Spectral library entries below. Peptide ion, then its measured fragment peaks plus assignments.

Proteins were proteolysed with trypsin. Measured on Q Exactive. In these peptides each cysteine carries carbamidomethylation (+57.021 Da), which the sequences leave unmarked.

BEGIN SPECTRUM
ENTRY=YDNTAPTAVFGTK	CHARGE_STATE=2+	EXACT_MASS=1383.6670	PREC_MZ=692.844
m_z: 109.70 I: 3
m_z: 118.40 I: 2
m_z: 119.05 I: 4
m_z: 120.08 I: 21 ion: F immonium
m_z: 129.10 I: 21 ion: y1-H2O+
m_z: 136.08 I: 100 ion: Y immonium
m_z: 138.34 I: 3
m_z: 143.08 I: 4
m_z: 147.11 I: 12 ion: y1+
m_z: 155.08 I: 4
m_z: 157.06 I: 5
m_z: 158.09 I: 3
m_z: 169.10 I: 3
m_z: 171.08 I: 6
m_z: 171.11 I: 4
m_z: 173.13 I: 73
m_z: 175.12 I: 6
m_z: 181.10 I: 5
m_z: 184.07 I: 5
m_z: 185.17 I: 6
m_z: 198.09 I: 13
m_z: 199.11 I: 7
m_z: 201.12 I: 17
m_z: 202.08 I: 20
m_z: 207.11 I: 12
m_z: 216.10 I: 13
m_z: 226.12 I: 5
m_z: 233.09 I: 7
m_z: 247.11 I: 4
m_z: 248.16 I: 5 ion: y2+
m_z: 251.10 I: 19 ion: a2+
m_z: 252.13 I: 19 ion: TAP-H2O internal
m_z: 265.12 I: 5
m_z: 269.12 I: 4
m_z: 270.14 I: 23 ion: TAP internal
m_z: 275.18 I: 4
m_z: 277.12 I: 4
m_z: 279.07 I: 4
m_z: 279.10 I: 25 ion: b2+
m_z: 305.18 I: 15 ion: y3+
m_z: 313.12 I: 19
m_z: 315.17 I: 5
m_z: 319.17 I: 21
m_z: 341.22 I: 5
m_z: 369.21 I: 18 ion: PTAV internal
m_z: 383.06 I: 5
m_z: 384.15 I: 7
m_z: 409.27 I: 4
m_z: 452.25 I: 46 ion: y4+
m_z: 488.28 I: 5
m_z: 502.20 I: 4
m_z: 551.32 I: 8 ion: y5+
m_z: 622.35 I: 7 ion: y6+
m_z: 639.47 I: 5
m_z: 778.35 I: 8
m_z: 820.46 I: 94 ion: y8+
m_z: 835.38 I: 77
m_z: 837.39 I: 1
m_z: 891.49 I: 10 ion: y9+
m_z: 923.75 I: 6
m_z: 982.43 I: 37
m_z: 992.53 I: 6 ion: y10+
m_z: 1069.47 I: 19
m_z: 1183.51 I: 10
END SPECTRUM
How sure: confident

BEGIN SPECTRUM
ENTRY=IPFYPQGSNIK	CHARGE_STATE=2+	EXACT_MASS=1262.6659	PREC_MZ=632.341
m_z: 101.07 I: 4 ion: Q immonium
m_z: 103.50 I: 1
m_z: 110.07 I: 4
m_z: 115.09 I: 3
m_z: 119.05 I: 2
m_z: 120.08 I: 31 ion: F immonium
m_z: 129.10 I: 13 ion: y1-H2O+
m_z: 130.09 I: 7 ion: y1-NH3+
m_z: 136.08 I: 32 ion: Y immonium
m_z: 147.11 I: 10 ion: y1+
m_z: 152.59 I: 1
m_z: 172.07 I: 3
m_z: 173.13 I: 2
m_z: 175.12 I: 4
m_z: 183.11 I: 2
m_z: 183.15 I: 12 ion: a2+
m_z: 200.14 I: 3 ion: NI-CO internal
m_z: 207.11 I: 7
m_z: 211.14 I: 18 ion: b2+
m_z: 215.62 I: 1
m_z: 217.13 I: 60 ion: PF-CO internal
m_z: 226.08 I: 1
m_z: 226.12 I: 9 ion: PQ internal
m_z: 228.14 I: 1 ion: NI internal
m_z: 233.13 I: 2
m_z: 235.11 I: 3
m_z: 245.13 I: 67 ion: PF internal
m_z: 259.10 I: 1 ion: GSN internal
m_z: 260.20 I: 2 ion: y2+
m_z: 283.14 I: 8 ion: PQG internal
m_z: 357.21 I: 1 ion: y3-NH3+
m_z: 358.21 I: 8 ion: b3+
m_z: 370.13 I: 2
m_z: 370.17 I: 2 ion: PQGS internal
m_z: 372.20 I: 11 ion: y7++
m_z: 374.24 I: 3 ion: y3+
m_z: 402.24 I: 3
m_z: 408.19 I: 13 ion: PFY internal
m_z: 449.17 I: 2
m_z: 461.27 I: 5 ion: y4+
m_z: 467.20 I: 2
m_z: 484.21 I: 12 ion: PQGSN internal
m_z: 493.28 I: 4 ion: a4+
m_z: 515.33 I: 3
m_z: 518.29 I: 14 ion: y5+
m_z: 521.27 I: 3 ion: b4+
m_z: 569.30 I: 5
m_z: 597.30 I: 8 ion: PQGSNI internal
m_z: 646.35 I: 4 ion: y6+
m_z: 663.76 I: 2
m_z: 726.38 I: 4 ion: y7-NH3+
m_z: 732.37 I: 2
m_z: 743.40 I: 100 ion: y7+
m_z: 785.40 I: 2 ion: b7-H2O+
m_z: 891.44 I: 3
m_z: 906.47 I: 30 ion: y8+
m_z: 907.12 I: 2
m_z: 947.89 I: 2
m_z: 1029.53 I: 3
m_z: 1053.53 I: 14 ion: y9+
END SPECTRUM
How sure: confident

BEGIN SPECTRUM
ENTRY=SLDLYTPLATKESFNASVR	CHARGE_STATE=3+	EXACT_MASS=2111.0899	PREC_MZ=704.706
m_z: 101.07 I: 10
m_z: 104.05 I: 7
m_z: 110.07 I: 14
m_z: 120.08 I: 17 ion: F immonium
m_z: 129.10 I: 64
m_z: 133.04 I: 7
m_z: 136.08 I: 65 ion: Y immonium
m_z: 159.09 I: 15
m_z: 159.24 I: 7
m_z: 167.44 I: 7
m_z: 171.11 I: 13
m_z: 173.13 I: 100 ion: a2+
m_z: 175.12 I: 19 ion: y1+
m_z: 183.15 I: 14 ion: PL-CO internal
m_z: 185.17 I: 9
m_z: 196.33 I: 8
m_z: 201.12 I: 44 ion: b2+
m_z: 211.14 I: 18 ion: PL internal
m_z: 226.12 I: 13
m_z: 229.12 I: 10 ion: LD internal
m_z: 249.16 I: 8
m_z: 270.11 I: 8
m_z: 298.14 I: 8 ion: b3-H2O+
m_z: 316.15 I: 41 ion: b3+
m_z: 333.20 I: 7
m_z: 354.96 I: 7
m_z: 361.51 I: 8
m_z: 382.04 I: 7
m_z: 443.86 I: 27
m_z: 451.96 I: 8
m_z: 505.26 I: 10
m_z: 760.90 I: 15 ion: y14++
m_z: 780.39 I: 13 ion: y7+
m_z: 909.43 I: 13 ion: y8+
m_z: 914.55 I: 10
m_z: 939.49 I: 10
m_z: 1037.54 I: 11 ion: y9+
m_z: 1138.59 I: 10 ion: y10+
m_z: 1209.62 I: 14 ion: y11+
m_z: 1239.65 I: 10
m_z: 1419.76 I: 11 ion: b13+
m_z: 1420.75 I: 14
m_z: 1517.93 I: 9
m_z: 1893.12 I: 11
END SPECTRUM
How sure: confident